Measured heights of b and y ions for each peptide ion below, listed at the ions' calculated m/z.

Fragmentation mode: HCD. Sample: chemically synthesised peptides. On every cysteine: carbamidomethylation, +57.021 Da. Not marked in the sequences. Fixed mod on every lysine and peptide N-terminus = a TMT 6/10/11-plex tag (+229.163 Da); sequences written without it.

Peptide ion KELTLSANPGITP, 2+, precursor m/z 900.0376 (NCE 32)
116.071 (int. 6) y1
217.118 (int. 17) y2
484.277 (int. 15) y5
565.863 (int. 11) b6²⁺
587.428 (int. 3) b1
601.381 (int. 18) b7²⁺
658.403 (int. 98) b8²⁺
706.929 (int. 8) b9²⁺
716.471 (int. 3) b2
735.440 (int. 100) b10²⁺
791.982 (int. 27) b11²⁺
829.555 (int. 3) b3
842.506 (int. 14) b12²⁺
930.602 (int. 3) b4
1043.687 (int. 5) b5
1130.719 (int. 5) b6
1201.756 (int. 8) b7
1315.799 (int. 31) b8
1469.873 (int. 2) b10
1582.957 (int. 1) b11

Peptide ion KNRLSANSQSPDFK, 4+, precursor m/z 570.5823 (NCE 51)
286.529 (int. 6) b3³⁺
294.218 (int. 5) b1²⁺
351.239 (int. 6) b2²⁺
353.234 (int. 4) b5³⁺
368.216 (int. 3) y4²⁺
376.276 (int. 72) y1
376.913 (int. 1) b6³⁺
414.928 (int. 9) b7³⁺
429.290 (int. 12) b3²⁺
443.938 (int. 9) b8³⁺
485.832 (int. 3) b4²⁺
523.344 (int. 100) y2
529.348 (int. 13) b5²⁺
564.866 (int. 11) b6²⁺
587.428 (int. 4) b1
621.888 (int. 32) b7²⁺
638.371 (int. 61) y3
665.404 (int. 10) b8²⁺
701.471 (int. 3) b2
729.433 (int. 4) b9²⁺
735.424 (int. 20) y4
822.456 (int. 3) y5
857.572 (int. 2) b3

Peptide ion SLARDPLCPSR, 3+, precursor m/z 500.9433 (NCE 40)
175.119 (int. 44) y1
180.106 (int. 1) y3²⁺
262.151 (int. 4) y2
317.202 (int. 14) b1
329.216 (int. 23) b4²⁺
359.204 (int. 33) y3
365.189 (int. 3) y6²⁺
386.729 (int. 72) b5²⁺
430.286 (int. 29) b2
435.256 (int. 10) b6²⁺
491.798 (int. 21) b7²⁺
500.753 (int. 1) y8²⁺
501.323 (int. 14) b3
519.234 (int. 36) y4
536.272 (int. 2) y9²⁺
571.813 (int. 13) b8²⁺
592.814 (int. 3) y10²⁺
620.339 (int. 2) b9²⁺
632.318 (int. 16) y5
657.424 (int. 1) b4
663.856 (int. 7) b10²⁺
729.371 (int. 100) y6
772.451 (int. 2) b5
844.398 (int. 7) y7
869.504 (int. 1) b6
982.588 (int. 1) b7
1142.619 (int. 1) b8

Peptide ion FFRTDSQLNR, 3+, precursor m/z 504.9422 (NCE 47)
175.119 (int. 100) y1
289.162 (int. 18) y2
340.708 (int. 12) b3²⁺
377.239 (int. 89) b1
391.232 (int. 5) b4²⁺
402.246 (int. 24) y3
448.745 (int. 55) b5²⁺
492.261 (int. 11) b6²⁺
524.307 (int. 28) b2
530.305 (int. 9) y4
556.290 (int. 8) b7²⁺
617.337 (int. 39) y5
732.363 (int. 10) y6
833.411 (int. 8) y7
896.483 (int. 2) b5

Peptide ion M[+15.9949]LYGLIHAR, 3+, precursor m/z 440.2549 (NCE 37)
175.119 (int. 43) y1
192.111 (int. 37) y3²⁺
246.156 (int. 36) y2
248.653 (int. 8) y4²⁺
333.706 (int. 1) y6²⁺
377.206 (int. 78) b1
383.215 (int. 100) y3
490.290 (int. 58) b2
496.299 (int. 67) y4
609.383 (int. 17) y5
653.353 (int. 14) b3
666.405 (int. 56) y6
710.374 (int. 48) b4
823.459 (int. 10) b5
829.468 (int. 8) y7
942.552 (int. 2) y8

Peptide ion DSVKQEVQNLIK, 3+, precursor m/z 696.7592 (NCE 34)
345.197 (int. 30) b1
376.276 (int. 90) y1
432.229 (int. 5) b2
444.781 (int. 15) b4²⁺
489.360 (int. 56) y2
508.811 (int. 20) b5²⁺
531.298 (int. 9) b3
573.332 (int. 100) b6²⁺
602.444 (int. 16) y3
622.866 (int. 59) b7²⁺
686.895 (int. 48) b8²⁺
716.487 (int. 26) y4
743.917 (int. 72) b9²⁺
779.490 (int. 6) y9²⁺
800.459 (int. 49) b10²⁺
844.545 (int. 22) y5
857.001 (int. 19) b11²⁺
872.540 (int. 26) y11²⁺
943.614 (int. 19) y6
1072.656 (int. 8) y7
1200.715 (int. 6) y8

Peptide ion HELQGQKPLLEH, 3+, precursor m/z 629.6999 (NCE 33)
156.077 (int. 82) y1
285.119 (int. 20) y2
305.182 (int. 2) b3²⁺
367.229 (int. 9) b1
369.211 (int. 8) b4²⁺
397.722 (int. 4) b5²⁺
398.203 (int. 11) y3
461.751 (int. 3) b6²⁺
483.303 (int. 3) y6²⁺
496.272 (int. 15) b2
511.287 (int. 2) y4
575.843 (int. 2) y8²⁺
608.340 (int. 26) y5
609.356 (int. 20) b3
639.872 (int. 9) y9²⁺
640.380 (int. 100) b7²⁺
688.906 (int. 6) b8²⁺
696.414 (int. 1) y10²⁺
737.414 (int. 10) b4
745.448 (int. 47) b9²⁺
760.935 (int. 2) y11²⁺
794.436 (int. 4) b5
801.990 (int. 40) b10²⁺
866.512 (int. 84) b11²⁺
922.494 (int. 5) b6
965.598 (int. 2) y6
1150.678 (int. 3) y8
1279.752 (int. 1) b7

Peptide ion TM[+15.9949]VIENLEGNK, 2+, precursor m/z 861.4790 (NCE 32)
331.218 (int. 52) b1
376.276 (int. 50) y1
478.253 (int. 26) b2
490.319 (int. 18) y2
547.340 (int. 100) y3
577.322 (int. 30) b3
676.383 (int. 48) y4
690.406 (int. 22) b4
789.467 (int. 29) y5
819.448 (int. 18) b5
903.510 (int. 49) y6
933.491 (int. 13) b6
1032.552 (int. 52) y7
1046.575 (int. 10) b7
1145.636 (int. 45) y8
1175.618 (int. 16) b8
1232.639 (int. 4) b9
1244.705 (int. 17) y9
1346.682 (int. 6) b10
1391.740 (int. 4) y10

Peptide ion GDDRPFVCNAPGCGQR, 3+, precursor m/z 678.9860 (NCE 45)
175.119 (int. 100) y1
287.192 (int. 13) b1
303.178 (int. 6) y2
337.177 (int. 10) b4²⁺
337.656 (int. 4) y6²⁺
360.199 (int. 14) y3
385.703 (int. 3) b5²⁺
402.219 (int. 61) b2
459.238 (int. 15) b6²⁺
508.772 (int. 13) b7²⁺
517.246 (int. 81) b3
520.230 (int. 10) y4
577.251 (int. 23) y5
588.787 (int. 16) b8²⁺
645.809 (int. 44) b9²⁺
673.347 (int. 6) b4
674.304 (int. 65) y6
681.327 (int. 9) b10²⁺
745.341 (int. 21) y7
758.364 (int. 4) b12²⁺
759.856 (int. 4) y13²⁺
859.384 (int. 18) y8
1019.415 (int. 26) y9
1118.483 (int. 12) y10
1265.551 (int. 5) y11
1290.610 (int. 4) b9
1362.604 (int. 13) y12

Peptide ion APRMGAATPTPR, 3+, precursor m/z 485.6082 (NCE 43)
175.119 (int. 92) y1
235.640 (int. 6) y4²⁺
272.172 (int. 44) y2
277.684 (int. 19) b3²⁺
301.207 (int. 100) b1
357.201 (int. 2) y7²⁺
371.715 (int. 4) b5²⁺
373.219 (int. 9) y3
398.260 (int. 3) b2
407.234 (int. 19) b6²⁺
442.752 (int. 30) b7²⁺
470.272 (int. 41) y4
493.276 (int. 23) b8²⁺
571.320 (int. 11) y5
577.809 (int. 4) y11²⁺
642.357 (int. 16) y6
713.394 (int. 7) y7
742.423 (int. 2) b5
770.416 (int. 24) y8
884.497 (int. 4) b7
901.456 (int. 17) y9
985.545 (int. 5) b8

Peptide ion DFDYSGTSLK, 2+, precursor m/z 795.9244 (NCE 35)
345.197 (int. 45) b1
376.276 (int. 46) y1
489.360 (int. 14) y2
492.266 (int. 12) b2
576.392 (int. 18) y3
607.292 (int. 100) b3
677.440 (int. 8) y4
734.461 (int. 22) y5
770.356 (int. 18) b4
821.493 (int. 25) y6
857.388 (int. 16) b5
914.409 (int. 11) b6
984.556 (int. 51) y7
1015.457 (int. 13) b7
1099.583 (int. 14) y8
1102.489 (int. 16) b8
1215.573 (int. 11) b9
1246.652 (int. 19) y9